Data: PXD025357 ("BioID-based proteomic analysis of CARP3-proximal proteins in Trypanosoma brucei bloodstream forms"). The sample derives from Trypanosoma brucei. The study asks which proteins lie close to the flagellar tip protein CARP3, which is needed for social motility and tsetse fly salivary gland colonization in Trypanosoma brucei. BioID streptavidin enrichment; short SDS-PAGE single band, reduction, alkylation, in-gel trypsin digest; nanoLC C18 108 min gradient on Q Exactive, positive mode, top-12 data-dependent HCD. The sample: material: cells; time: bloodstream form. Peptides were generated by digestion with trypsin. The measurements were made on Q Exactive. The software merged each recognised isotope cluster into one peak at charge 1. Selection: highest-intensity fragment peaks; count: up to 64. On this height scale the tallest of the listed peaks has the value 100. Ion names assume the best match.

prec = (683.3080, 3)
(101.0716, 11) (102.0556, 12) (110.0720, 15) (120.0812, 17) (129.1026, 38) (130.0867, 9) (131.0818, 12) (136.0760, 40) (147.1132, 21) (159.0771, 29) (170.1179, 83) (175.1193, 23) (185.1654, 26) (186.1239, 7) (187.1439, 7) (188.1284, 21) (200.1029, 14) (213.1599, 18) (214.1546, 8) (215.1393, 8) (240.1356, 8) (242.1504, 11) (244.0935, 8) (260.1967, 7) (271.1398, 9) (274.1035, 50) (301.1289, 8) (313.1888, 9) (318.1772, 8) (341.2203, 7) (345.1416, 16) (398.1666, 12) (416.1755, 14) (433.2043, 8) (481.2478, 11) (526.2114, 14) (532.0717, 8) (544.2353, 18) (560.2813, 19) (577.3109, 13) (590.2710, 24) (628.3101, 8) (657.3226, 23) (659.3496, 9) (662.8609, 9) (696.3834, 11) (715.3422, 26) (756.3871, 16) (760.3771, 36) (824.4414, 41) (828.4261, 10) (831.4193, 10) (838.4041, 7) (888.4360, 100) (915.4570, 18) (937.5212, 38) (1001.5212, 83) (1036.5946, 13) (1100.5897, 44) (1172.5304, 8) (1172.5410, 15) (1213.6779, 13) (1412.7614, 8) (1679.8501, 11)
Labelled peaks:
- y1, 147.1132
- y3²⁺, 131.0818
- y4, 318.1772
- y6, 628.3101
- y7, 715.3422
- y8, 828.4261
- y9, 915.4570
- y11, 1172.5410
- y1-H2O, 129.1026
- y1-NH3, 130.0867
- y2-H2O, 186.1239
- b2-H2O, 240.1356
- a1, 102.0556
- imm(F), 120.0812
- imm(Y), 136.0760
Suggested sequence: EKEISC(+57.02)EPC(+57.02)SLSFYGGGK [99%]
Modified residues: carbamidomethylation on C6 and carbamidomethylation on C9
Monoisotopic mass: 2046.9027 Da
Bond coverage: 8 of 17
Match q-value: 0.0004
Protein match: Intraflagellar transport protein 122 homolog (Tb10.70.1660, Q38B65)
Protein's organism: Trypanosoma brucei
Observed mass: 2046.902 Da
Residues the ladder does not order: E1-E7, P8-C9, F13-Y14